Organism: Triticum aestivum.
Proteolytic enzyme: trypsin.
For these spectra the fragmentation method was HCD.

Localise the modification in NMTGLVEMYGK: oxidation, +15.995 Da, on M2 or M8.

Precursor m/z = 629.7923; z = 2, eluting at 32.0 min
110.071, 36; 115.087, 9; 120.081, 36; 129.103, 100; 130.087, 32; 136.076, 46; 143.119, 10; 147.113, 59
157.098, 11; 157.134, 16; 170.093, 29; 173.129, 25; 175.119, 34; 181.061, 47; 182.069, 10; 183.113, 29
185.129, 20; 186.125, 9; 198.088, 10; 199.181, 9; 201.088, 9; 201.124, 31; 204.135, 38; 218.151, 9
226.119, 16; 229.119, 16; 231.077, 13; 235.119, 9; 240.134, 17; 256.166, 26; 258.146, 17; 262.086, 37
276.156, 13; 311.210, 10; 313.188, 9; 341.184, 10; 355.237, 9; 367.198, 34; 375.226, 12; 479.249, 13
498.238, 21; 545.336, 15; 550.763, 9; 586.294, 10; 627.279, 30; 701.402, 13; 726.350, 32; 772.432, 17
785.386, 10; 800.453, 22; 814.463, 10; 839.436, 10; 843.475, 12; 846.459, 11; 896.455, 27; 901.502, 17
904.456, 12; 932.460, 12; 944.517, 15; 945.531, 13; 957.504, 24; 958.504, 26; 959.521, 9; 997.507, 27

Placement on M2 fits b2+ at 262.086, y5+ at 627.279 and y6+ at 726.350; placement on M8 does not. So it is M2: NM[Oxidation]TGLVEMYGK.

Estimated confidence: 0.99
What each peak is: y1-H2O+ at 129.103 | y1-NH3+ at 130.087 | immonium Y at 136.076 | y1+ at 147.113 | y2-H2O+ at 186.125 | b2-CH4SO+ at 198.088 | y2+ at 204.135 | b2+ at 262.086 | y3+ at 367.198 | y4+ at 498.238 | y5+ at 627.279 | y6+ at 726.350 | y7+ at 839.436 | y8+ at 896.455 | y9+ at 997.507